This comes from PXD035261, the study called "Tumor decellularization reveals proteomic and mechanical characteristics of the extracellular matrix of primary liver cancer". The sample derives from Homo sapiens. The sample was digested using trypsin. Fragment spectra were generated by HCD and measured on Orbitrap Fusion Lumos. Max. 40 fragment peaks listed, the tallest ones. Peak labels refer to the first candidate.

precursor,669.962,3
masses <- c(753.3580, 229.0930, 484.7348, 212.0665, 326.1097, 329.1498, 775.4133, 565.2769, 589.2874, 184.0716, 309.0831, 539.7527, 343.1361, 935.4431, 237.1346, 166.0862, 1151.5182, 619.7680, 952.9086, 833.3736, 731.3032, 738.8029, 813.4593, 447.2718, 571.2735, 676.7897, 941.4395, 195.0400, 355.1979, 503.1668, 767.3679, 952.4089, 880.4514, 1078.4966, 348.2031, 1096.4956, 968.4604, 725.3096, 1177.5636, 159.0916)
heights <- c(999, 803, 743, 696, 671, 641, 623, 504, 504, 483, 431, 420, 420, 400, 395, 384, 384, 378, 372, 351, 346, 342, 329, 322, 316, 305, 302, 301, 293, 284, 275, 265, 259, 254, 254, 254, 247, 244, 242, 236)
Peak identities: 166.09 (y(1)); 212.07 (b(2)-17); 229.09 (b(2)); 237.13 (int HV); 326.11 (b(3)-17); 329.15 (y(2)); 343.14 (b(3)); 348.20 (int PIH); 355.20 (int PEK); 447.27 (int PIHV); 503.17 (b(4)); 565.28 (y(4)); 571.27 (int PEKTD); 731.30 (int PEKTDC(+57.02)); 753.36 (y(12)^2+); 775.41 (y(6)); 833.37 (y(13)^2+); 935.44 (y(7)); 1151.52 (y(9))
Best hit: NNNC(+57.02)PEKTDC(+57.02)PIHVYF, 0.99
Modifications: carbamidomethylation on C4 and carbamidomethylation on C10
Theoretical neutral mass: 2006.8615 Da
Intensity explained: 56%
Backbone bonds with an ion: 9 of 15
Species: Homo sapiens
Termini: one end was not made by the enzyme